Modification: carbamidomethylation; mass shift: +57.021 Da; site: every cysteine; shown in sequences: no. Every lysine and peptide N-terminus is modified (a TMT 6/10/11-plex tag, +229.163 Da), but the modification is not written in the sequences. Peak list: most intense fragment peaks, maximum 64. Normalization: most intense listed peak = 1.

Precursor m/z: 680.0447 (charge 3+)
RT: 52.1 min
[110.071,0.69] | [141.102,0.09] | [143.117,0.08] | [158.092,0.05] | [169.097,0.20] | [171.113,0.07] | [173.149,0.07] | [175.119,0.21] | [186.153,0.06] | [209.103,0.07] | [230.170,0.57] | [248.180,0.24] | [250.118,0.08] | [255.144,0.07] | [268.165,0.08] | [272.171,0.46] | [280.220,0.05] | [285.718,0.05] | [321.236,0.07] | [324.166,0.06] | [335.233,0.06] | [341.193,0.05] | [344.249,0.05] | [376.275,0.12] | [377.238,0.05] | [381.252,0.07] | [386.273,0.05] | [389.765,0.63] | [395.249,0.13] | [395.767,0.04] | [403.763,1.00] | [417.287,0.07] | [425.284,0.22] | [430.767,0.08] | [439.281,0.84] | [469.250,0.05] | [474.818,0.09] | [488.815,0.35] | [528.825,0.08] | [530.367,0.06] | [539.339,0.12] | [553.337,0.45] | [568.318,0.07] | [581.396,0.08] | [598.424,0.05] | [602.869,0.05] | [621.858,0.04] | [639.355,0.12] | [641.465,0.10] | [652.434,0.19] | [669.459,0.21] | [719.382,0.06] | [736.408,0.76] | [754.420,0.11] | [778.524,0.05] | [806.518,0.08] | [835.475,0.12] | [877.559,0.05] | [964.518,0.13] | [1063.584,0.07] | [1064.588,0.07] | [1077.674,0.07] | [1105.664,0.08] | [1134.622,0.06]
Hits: {"RIVAHAVEVPAVQS[Phospho]PR": "99%"}
Modified residues: phosphorylation on S14; Molecular formula: C84[13C]4H150N26[15N]O26P; Theoretical neutral mass: 2037.1087 Da; Precursor error: +1.7 ppm; Share of listed intensity explained: 77%; Cleavages seen: 10 of 15; Protein match: Sororin (CDCA5, Q96FF9); Position in protein: 62-77; Order not fixed by the main ion series: I2-V3, P10-S14
Peak identities:
[110.071,0.69] (H immonium) | [141.102,0.09] (internal-PA-CO) | [143.117,0.08] (internal-VA-CO) | [158.092,0.05] (y1-NH3) | [169.097,0.20] (internal-PA) | [171.113,0.07] (internal-VA) | [173.149,0.07] (n/a) | [175.119,0.21] (y1) | [186.153,0.06] (n/a) | [209.103,0.07] (internal-AH) | [230.170,0.57] (intact tag) | [248.180,0.24] (n/a) | [250.118,0.08] (n/a) | [255.144,0.07] (y2-NH3) | [268.165,0.08] (internal-VPA) | [272.171,0.46] (y2) | [280.220,0.05] (n/a) | [285.718,0.05] (n/a) | [321.236,0.07] (n/a) | [324.166,0.06] (n/a) | [335.233,0.06] (b4²⁺) | [341.193,0.05] (y3-H3PO4) | [344.249,0.05] (n/a) | [376.275,0.12] (n/a) | [377.238,0.05] (n/a) | [381.252,0.07] (n/a) | [386.273,0.05] (b1) | [389.765,0.63] (n/a) | [395.249,0.13] (b5-NH3²⁺) | [395.767,0.04] (n/a) | [403.763,1.00] (b5²⁺) | [417.287,0.07] (n/a) | [425.284,0.22] (n/a) | [430.767,0.08] (b6-NH3²⁺) | [439.281,0.84] (b6²⁺) | [469.250,0.05] (y4-H3PO4) | [474.818,0.09] (n/a) | [488.815,0.35] (b7²⁺) | [528.825,0.08] (n/a) | [530.367,0.06] (n/a) | [539.339,0.12] (n/a) | [553.337,0.45] (b8²⁺) | [568.318,0.07] (y5-H3PO4) | [581.396,0.08] (b3-NH3) | [598.424,0.05] (b3) | [602.869,0.05] (b9²⁺) | [621.858,0.04] (n/a) | [639.355,0.12] (y6-H3PO4) | [641.465,0.10] (a4) | [652.434,0.19] (b4-NH3) | [669.459,0.21] (b4) | [719.382,0.06] (n/a) | [736.408,0.76] (y7-H3PO4) | [754.420,0.11] (n/a) | [778.524,0.05] (a5) | [806.518,0.08] (b5) | [835.475,0.12] (y8-H3PO4) | [877.559,0.05] (b6) | [964.518,0.13] (y9-H3PO4) | [1063.584,0.07] (y10-H3PO4) | [1064.588,0.07] (y10-H3PO4 iso1) | [1077.674,0.07] (a8) | [1105.664,0.08] (b8) | [1134.622,0.06] (y11-H3PO4)

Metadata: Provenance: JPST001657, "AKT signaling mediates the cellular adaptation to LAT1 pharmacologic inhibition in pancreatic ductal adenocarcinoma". Origin (species): Homo sapiens. Protein digestion was performed with trypsin. Instrument for these spectra: Q Exactive.